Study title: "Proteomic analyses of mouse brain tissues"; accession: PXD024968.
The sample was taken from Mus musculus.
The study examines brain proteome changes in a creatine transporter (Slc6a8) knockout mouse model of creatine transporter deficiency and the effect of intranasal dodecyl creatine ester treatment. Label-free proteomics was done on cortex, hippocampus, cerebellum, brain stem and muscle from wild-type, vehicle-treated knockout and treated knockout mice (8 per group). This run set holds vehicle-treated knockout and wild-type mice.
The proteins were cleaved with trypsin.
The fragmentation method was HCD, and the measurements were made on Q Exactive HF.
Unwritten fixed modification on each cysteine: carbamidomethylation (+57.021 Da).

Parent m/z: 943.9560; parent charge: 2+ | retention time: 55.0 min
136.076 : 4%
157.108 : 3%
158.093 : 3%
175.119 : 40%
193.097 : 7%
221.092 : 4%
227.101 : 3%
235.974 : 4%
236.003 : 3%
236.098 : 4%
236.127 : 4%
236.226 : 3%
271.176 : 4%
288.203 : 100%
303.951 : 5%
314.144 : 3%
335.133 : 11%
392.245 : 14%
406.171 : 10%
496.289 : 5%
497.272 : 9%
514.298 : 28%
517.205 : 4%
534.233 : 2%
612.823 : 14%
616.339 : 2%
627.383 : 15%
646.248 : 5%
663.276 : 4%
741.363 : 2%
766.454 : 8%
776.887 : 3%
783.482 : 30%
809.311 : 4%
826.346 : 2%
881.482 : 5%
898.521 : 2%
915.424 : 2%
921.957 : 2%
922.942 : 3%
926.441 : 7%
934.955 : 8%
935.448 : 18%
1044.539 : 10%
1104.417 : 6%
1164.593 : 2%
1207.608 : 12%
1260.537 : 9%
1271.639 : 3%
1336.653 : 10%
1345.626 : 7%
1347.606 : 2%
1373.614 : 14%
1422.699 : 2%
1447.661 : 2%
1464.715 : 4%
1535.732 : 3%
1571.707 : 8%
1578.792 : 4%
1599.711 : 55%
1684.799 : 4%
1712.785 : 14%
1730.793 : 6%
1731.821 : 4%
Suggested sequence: GYNAQEYYDRIPELR
Est. probability: 99%
Mods: none
Precursor mass error: +0.8 ppm
Explained intensity: 86%
Backbone bonds with an ion: 12 of 14
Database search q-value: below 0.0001
Observed mass: 1885.897 Da
Order not fixed by the main ion series: G1-Y2, P12-E13
Matched peaks: 175.12: y(1)+, 288.20: y(2)+, 514.30: y(4)+, 627.38: y(5)+, 783.48: y(6)+, 898.52: y(7)+, 612.82: y(9)++, 741.36: y(11)++, 776.89: y(12)++, 221.09: b(2)+, 335.13: b(3)+, 406.17: b(4)+, 534.23: b(5)+, 663.28: b(6)+, 826.35: b(7)+, 1104.42: b(9)+, 1260.54: b(10)+, 1373.61: b(11)+, 1599.71: b(13)+, 1712.79: b(14)+, 157.11: y(1)-H2O+, 158.09: y(1)-NH3+, 271.18: y(2)-NH3+, 496.29: y(4)-H2O+, 497.27: y(4)-NH3+, 766.45: y(6)-NH3+, 881.48: y(7)-NH3+, 1044.54: y(8)-NH3+, 1207.61: y(9)-NH3+, 1336.65: y(10)-NH3+, 1464.72: y(11)-NH3+, 1535.73: y(12)-NH3+, 517.21: b(5)-NH3+, 646.25: b(6)-NH3+, 809.31: b(7)-NH3+, 193.10: a(2)+, 1571.71: a(13)+, 1684.80: a(14)+, 934.96: parent-H2O++, 935.45: parent-NH3++, 227.10: PE internal, 314.14: NAQ internal, 136.08: imm Y